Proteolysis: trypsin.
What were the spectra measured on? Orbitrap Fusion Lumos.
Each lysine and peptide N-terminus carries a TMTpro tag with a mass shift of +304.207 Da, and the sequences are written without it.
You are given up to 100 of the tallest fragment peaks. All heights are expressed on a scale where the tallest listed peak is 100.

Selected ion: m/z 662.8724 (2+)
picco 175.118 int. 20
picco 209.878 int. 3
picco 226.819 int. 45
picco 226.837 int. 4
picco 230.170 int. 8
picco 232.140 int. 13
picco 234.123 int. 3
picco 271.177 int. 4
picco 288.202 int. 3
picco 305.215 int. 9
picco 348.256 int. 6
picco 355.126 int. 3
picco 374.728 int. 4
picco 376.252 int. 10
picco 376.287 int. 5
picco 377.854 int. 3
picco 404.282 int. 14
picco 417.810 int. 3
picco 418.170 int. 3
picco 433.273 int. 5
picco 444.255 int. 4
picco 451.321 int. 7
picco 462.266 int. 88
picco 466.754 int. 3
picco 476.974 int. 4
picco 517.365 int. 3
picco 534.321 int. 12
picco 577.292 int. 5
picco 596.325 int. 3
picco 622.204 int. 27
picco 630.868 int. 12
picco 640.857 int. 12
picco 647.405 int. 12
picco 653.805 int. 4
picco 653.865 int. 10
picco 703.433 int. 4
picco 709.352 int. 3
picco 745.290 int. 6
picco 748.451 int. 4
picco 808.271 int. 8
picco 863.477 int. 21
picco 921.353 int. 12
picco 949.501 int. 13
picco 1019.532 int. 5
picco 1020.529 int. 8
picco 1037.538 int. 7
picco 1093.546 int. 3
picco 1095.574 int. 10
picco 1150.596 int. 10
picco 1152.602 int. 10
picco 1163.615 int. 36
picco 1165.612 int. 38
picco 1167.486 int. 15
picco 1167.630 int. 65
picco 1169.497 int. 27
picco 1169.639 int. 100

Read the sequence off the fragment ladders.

From precursor m/z 662.8724 and charge 2+, the neutral mass comes to 1323.730 Da.

y ladder, read from the C-terminal end, beginning with water plus a proton (19.018):
y1 175.118: +156.100 = R
y2 288.202: +113.084 = L/I
y4 462.266: +174.064 = a mass that would fit A + C, or S + S
y5 577.292: +115.026 = D
y ion 949.501: +372.209 = a gap (residues unknown)
End of the y ladder to MH+: 375.24 = A with the terminal +304.21

b ions read from the N-terminal end; the starting point is a proton (1.007):
b1 376.252: +375.245 = A with the terminal +304.21
b2 433.273: +57.021 = G
b3 534.321: +101.048 = T
b4 647.405: +113.084 = L/I
b5 748.451: +101.046 = T
b6 863.477: +115.026 = D
b8 1037.538: +174.061 = a mass that would fit A + C, or S + S
MH+ - H2O - last b ion: 269.19 = a mass that would fit L/I + R

Partial sequence: AGTLTD[174.061]LR. L = Leu or Ile.

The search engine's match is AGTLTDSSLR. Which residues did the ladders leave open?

- SS: calculated 174.064, observed 174.061
The whole peptide comes to 1323.732 Da, against 1323.730 measured.

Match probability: 99%
Annotation: 175.12 -> y1, 271.18 -> y2-NH3, 288.20 -> y2, 305.22 -> whole tag, 348.26 -> a1, 376.25 -> b1, 433.27 -> b2, 444.26 -> y4-H2O, 462.27 -> y4, 534.32 -> b3, 577.29 -> y5, 647.41 -> b4, 653.87 -> parent-H2O 2+, 748.45 -> b5, 863.48 -> b6, 949.50 -> y9, 1019.53 -> b8-H2O, 1037.54 -> b8